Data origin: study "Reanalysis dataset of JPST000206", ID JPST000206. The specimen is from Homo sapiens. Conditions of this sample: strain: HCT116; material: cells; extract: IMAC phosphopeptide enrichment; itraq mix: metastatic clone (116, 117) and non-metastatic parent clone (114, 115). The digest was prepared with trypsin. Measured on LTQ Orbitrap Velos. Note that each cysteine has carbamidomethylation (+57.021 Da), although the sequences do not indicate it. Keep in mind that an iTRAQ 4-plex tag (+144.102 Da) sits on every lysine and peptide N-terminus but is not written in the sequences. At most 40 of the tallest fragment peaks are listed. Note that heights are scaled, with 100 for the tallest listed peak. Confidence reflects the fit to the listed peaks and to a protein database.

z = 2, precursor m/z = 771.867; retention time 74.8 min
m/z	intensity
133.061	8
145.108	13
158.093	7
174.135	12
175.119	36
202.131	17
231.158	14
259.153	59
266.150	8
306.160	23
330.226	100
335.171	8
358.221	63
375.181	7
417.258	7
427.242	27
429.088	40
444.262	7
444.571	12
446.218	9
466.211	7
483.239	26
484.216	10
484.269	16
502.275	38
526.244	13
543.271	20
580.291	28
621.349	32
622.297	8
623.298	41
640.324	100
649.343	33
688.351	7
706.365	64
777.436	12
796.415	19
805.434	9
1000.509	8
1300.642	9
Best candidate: GGVSGFGVPPAS(ph)MR - 0.99
Cleavages seen: 9 of 13 | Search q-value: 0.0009 | Protein match: Derlin-1 (DERL1, Q9BUN8) | Protein positions: 215-228 | Taxon: Homo sapiens | Precursor neutral mass: 1541.719 Da | Order taken from the database: S4-G5, P9-S12
Matched peaks: 330.226 = a3; 640.324 = y6-H3PO4; 706.365 = b7; 358.221 = b3; 259.153 = b2; 502.275 = b5; 175.119 = y1; 649.343 = b6; 621.349 = a6; 427.242 = b4-H2O; 306.160 = y2; 543.271 = y5-H3PO4; 796.415 = y8-H3PO4; 202.131 = b1; 484.269 = b5-H2O; 231.158 = a2; 145.108 = intact tag; 174.135 = a1; 777.436 = a8; 805.434 = b8; 446.218 = y4-H3PO4; 1000.509 = y10-H3PO4; 266.150 = internal-PPA; 158.093 = y1-NH3; 375.181 = y3-H3PO4; 688.351 = b7-H2O